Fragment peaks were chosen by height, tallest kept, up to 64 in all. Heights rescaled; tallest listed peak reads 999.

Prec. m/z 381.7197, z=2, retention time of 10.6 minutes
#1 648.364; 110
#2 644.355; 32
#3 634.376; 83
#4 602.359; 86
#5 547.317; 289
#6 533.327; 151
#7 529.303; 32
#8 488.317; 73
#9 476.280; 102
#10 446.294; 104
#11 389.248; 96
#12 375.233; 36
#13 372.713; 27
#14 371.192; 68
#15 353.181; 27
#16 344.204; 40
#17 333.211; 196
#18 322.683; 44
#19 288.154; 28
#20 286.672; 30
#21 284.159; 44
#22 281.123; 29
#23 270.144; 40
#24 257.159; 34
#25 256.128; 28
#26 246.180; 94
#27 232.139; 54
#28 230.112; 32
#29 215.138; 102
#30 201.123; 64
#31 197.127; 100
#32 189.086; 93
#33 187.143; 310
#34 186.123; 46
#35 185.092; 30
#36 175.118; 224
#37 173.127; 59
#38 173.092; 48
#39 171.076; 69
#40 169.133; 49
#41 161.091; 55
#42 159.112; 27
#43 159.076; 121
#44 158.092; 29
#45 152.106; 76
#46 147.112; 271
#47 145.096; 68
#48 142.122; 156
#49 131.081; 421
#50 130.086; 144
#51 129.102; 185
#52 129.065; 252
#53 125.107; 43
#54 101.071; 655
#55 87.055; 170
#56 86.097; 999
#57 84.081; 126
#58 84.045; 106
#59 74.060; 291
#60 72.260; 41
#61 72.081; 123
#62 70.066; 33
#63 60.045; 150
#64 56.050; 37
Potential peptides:
1. GATSISVK (0.99)
Monoisotopic mass: 761.4283 Da
Cleavages seen: 6 of 7
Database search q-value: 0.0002
Organism: Nitrospira moscoviensis
Peak labels:
| m/z | ion |
|---|---|
| 147.112 | y(1) +K |
| 246.180 | y(2) +V |
| 333.211 | y(3) +S |
| 446.294 | y(4) +I |
| 533.327 | y(5) +S |
| 634.376 | y(6) +T |
| 129.065 | b(2) +GA |
| 230.112 | b(3) +T |
| 129.102 | y(1)-H2O |
| 130.086 | y(1)-NH3 |
| 215.138 | y(4)-NH3^2+ |
| 344.204 | y(7)-H2O^2+ |
| 101.071 | a(2) |
| 372.713 | parent-H2O^2+ |
| 145.096 | AT-CO internal |
| 161.091 | TS-CO internal |
| 171.076 | TS-H2O internal |
| 173.092 | AT internal |
| 173.127 | SI-CO internal |
| 189.086 | TS internal |
| 201.123 | SI internal |
| 270.144 | SIS-H2O internal |
| 288.154 | SIS internal |
| 60.045 | immonium S |
| 72.081 | immonium V |
| 74.060 | immonium T |
| 84.081 | immonium K-NH3 |
| 86.097 | immonium L/I |

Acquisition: Source organism: Nitrospira moscoviensis. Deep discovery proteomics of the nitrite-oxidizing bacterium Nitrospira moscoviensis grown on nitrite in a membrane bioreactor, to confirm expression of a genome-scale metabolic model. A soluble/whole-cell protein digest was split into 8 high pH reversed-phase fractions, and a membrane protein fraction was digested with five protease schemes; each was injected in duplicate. Soluble proteins: bead/sonication lysis, TCA precipitation, urea, DTT/IAM, trypsin, high pH RP fractionation (8 fractions). Membranes: French press, ultracentrifugation, DDM solubilisation, LysC/trypsin/chymotrypsin digests, Oasis HLB. Nano-LC DDA on Q Exactive Plus, duplicate injections. The sample: run type: fraction series; strain: M-1; genome: NZ_CP011801.1; material: cells; medium: NOB mineral salts medium with nitrite; setting: membrane bioreactor, steady state; extract: soluble protein fraction, high pH reversed-phase fractionated; fraction: high pH fraction 2. Enzyme used for proteolysis: trypsin.